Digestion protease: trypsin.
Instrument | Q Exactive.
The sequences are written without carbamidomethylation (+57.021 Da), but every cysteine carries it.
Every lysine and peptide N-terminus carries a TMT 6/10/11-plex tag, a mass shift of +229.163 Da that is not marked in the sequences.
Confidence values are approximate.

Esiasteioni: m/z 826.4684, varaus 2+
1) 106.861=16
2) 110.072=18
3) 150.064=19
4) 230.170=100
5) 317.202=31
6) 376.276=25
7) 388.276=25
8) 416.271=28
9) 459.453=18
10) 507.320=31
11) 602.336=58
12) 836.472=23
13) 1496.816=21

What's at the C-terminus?
Lysine, K.

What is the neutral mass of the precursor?
1650.922 Da, obtained as 2 × (m/z − 1.00728).

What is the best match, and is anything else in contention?
SVADLTESIMK
Estimated probability: 0.99
Other possibilities: none

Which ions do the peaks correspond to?
whole tag 230.170
b1+ 317.202
y1+ 376.276
a2+ 388.276
b2+ 416.271
y2+ 507.320
b4+ 602.336
y5+ 836.472